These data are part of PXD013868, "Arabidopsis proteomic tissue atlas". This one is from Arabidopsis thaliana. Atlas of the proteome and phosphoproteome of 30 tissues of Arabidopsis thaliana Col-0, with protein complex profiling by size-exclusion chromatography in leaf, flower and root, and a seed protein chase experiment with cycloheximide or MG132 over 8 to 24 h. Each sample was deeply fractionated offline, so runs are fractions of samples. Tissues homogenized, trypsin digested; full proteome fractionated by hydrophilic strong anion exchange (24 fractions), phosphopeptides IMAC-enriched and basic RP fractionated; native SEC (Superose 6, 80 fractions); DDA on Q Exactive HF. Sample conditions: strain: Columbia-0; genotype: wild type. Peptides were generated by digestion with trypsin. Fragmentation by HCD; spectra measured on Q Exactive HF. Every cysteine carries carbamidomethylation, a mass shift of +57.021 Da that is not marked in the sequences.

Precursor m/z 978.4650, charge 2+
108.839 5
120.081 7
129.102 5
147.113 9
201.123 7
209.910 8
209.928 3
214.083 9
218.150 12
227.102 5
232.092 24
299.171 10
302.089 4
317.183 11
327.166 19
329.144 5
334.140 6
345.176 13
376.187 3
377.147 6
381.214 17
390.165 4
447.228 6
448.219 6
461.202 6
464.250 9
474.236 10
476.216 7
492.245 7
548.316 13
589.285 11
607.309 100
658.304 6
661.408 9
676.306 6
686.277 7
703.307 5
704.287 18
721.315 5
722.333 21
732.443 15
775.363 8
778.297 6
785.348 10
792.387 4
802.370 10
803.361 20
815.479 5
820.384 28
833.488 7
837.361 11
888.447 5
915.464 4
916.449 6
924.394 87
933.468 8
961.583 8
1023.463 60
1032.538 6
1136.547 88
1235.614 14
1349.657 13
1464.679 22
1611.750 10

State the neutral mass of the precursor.
Subtract 1.00728 from the m/z and multiply the result by 2: 1954.915 Da.

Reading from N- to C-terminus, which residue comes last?
Residue: lysine (K).

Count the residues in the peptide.
18 amino acid residues.

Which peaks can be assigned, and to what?
147.113: y1; 218.150: y2; 381.214: y3; 607.309: y5; 722.333: y6; 837.361: y7; 924.394: y8; 1023.463: y9; 1136.547: y10; 1235.614: y11; 1349.657: y12; 1464.679: y13; 1611.750: y14; 232.092: b3; 345.176: b4; 492.245: b5; 721.315: b7; 820.384: b8; 933.468: b9; 1032.538: b10; 129.102: y1-H2O; 201.123: y2-NH3; 214.083: b3-H2O; 327.166: b4-H2O; 474.236: b5-H2O; 703.307: b7-H2O; 704.287: b7-NH3; 802.370: b8-H2O; 803.361: b8-NH3; 915.464: b9-H2O; 916.449: b9-NH3; 317.183: a4; 464.250: a5; 792.387: a8; 227.102: int. PE; 329.144: int. DNV; 376.187: int. LFD; 377.147: int. FDN; 390.165: int. PEY; 461.202: int. PEYA; 476.216: int. FDNV; 120.081: imm F

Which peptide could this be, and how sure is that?
- SGSLFDNVLVSDDPEYAK (99%)

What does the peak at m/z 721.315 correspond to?
Peak at m/z 721.315, assigned b7: the first 7 residues (SGSLFDN), charge 1+.

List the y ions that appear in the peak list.
y1, y2, y3, y5, y6, y7, y8, y9, y10, y11, y12, y13 and y14.

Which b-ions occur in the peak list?
b3, b4, b5, b7, b8, b9 and b10.

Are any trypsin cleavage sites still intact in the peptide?
Count: 0.